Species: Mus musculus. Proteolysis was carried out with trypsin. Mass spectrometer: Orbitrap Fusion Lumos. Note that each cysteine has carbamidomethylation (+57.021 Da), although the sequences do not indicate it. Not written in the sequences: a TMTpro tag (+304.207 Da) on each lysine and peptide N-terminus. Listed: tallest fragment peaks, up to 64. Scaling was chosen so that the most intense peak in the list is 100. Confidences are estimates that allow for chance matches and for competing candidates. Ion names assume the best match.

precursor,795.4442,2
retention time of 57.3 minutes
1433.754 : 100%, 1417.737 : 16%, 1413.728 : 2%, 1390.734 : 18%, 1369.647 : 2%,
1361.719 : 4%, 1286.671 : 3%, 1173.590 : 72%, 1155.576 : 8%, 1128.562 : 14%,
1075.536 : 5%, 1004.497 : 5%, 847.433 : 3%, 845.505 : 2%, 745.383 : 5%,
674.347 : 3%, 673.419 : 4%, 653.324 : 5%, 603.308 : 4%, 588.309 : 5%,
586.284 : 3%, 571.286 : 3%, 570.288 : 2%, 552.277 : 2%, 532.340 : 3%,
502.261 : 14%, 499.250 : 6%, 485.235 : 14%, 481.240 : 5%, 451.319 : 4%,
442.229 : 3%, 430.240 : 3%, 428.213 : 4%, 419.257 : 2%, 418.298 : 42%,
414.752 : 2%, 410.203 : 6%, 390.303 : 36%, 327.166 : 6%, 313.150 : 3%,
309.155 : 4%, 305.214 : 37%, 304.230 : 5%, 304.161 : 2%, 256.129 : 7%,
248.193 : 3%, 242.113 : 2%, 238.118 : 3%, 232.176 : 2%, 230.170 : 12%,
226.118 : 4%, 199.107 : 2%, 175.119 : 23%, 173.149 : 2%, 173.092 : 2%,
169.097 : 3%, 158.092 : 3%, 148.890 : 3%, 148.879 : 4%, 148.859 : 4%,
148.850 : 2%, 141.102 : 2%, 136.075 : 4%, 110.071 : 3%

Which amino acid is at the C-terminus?
Arginine [R].

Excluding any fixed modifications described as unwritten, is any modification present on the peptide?
None to report.

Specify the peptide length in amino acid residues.
It contains 13 residues.

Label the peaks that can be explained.
175.119 [y1 +R], 304.161 [y2 +E], 502.261 [y4 +PT], 603.308 [y5 +T], 674.347 [y6 +A], 745.383 [y7 +A], 1004.497 [y10 +SAT], 1075.536 [y11 +A], 418.298 [b1 +L], 673.419 [b4 +PAS], 845.505 [b6 +AT], 158.092 [y1-NH3], 485.235 [y4-NH3], 586.284 [y5-NH3], 390.303 [a1], 238.118 [int(PAS-H2O)], 256.129 [int(PAS)], 327.166 [int(PASA)], 428.213 [int(PASAT)], 499.250 [int(PASATA)], 305.214 [cleaved tag]

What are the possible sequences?
LPASATAATPTER 99%

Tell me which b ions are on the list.
b1, b4 and b6.